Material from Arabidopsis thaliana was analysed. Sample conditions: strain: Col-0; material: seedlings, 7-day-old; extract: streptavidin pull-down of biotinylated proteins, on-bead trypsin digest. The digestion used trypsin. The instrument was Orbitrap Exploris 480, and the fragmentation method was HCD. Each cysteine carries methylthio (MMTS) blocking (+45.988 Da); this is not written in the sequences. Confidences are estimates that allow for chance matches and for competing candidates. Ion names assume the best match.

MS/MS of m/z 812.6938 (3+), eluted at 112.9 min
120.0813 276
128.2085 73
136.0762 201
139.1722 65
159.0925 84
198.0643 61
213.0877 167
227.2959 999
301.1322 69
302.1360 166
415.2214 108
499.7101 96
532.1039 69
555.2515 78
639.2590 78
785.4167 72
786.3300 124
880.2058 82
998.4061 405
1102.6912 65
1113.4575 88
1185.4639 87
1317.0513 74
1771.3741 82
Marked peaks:
y6: 639.2590
y7: 786.3300
y9: 998.4061
y9++: 499.7101
b3: 302.1360
b4: 415.2214
b2-H2O: 213.0877
int. WN: 301.1322
imm. F: 120.0813
imm. Y: 136.0762
imm. W: 159.0925
Proposed peptide: ETALVWNYQFADPDFGSCQAK (confidence 90%)
Mods: only the fixed ones
Elemental formula: C109H154N26O34S2
Calculated mass: 2435.0562 Da
Precursor mass error: +1.4 ppm
Share of listed intensity explained: 48%
Bonds covered: 5 of 20
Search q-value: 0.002
Measured neutral mass: 2435.060 Da